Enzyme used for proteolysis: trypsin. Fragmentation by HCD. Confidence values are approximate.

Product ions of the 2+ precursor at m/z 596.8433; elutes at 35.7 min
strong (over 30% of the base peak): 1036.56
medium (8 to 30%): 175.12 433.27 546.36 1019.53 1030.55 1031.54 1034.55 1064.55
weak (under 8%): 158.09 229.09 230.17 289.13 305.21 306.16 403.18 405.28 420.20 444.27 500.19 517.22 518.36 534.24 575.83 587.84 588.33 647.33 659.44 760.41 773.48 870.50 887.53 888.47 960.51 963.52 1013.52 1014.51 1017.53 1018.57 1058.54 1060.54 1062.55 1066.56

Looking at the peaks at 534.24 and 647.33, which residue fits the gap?
Gap: 113.09 | Match: leucine or isoleucine (L/I) | Residue mass: 113.08

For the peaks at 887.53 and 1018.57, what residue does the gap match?
They sit 131.04 apart, and that matches methionine (M) (residue mass 131.04).

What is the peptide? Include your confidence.
1. (tmtpro)-QLLNNMR (99%)

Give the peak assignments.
[(175.12, "y1"), (546.36, "b2"), (433.27, "b1"), (659.44, "b3"), (887.53, "b5"), (588.33, "p-17^2"), (760.41, "y6"), (773.48, "b4"), (647.33, "y5"), (587.84, "p-18^2"), (1018.57, "b6"), (158.09, "y1-17"), (517.22, "y4-17"), (289.13, "y2-17"), (534.24, "y4"), (403.18, "y3-17"), (306.16, "y2"), (420.20, "y3"), (305.21, "whole tag"), (870.50, "b5-17"), (405.28, "a1"), (518.36, "a2")]

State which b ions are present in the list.
b1, b2, b3, b4, b5 and b6.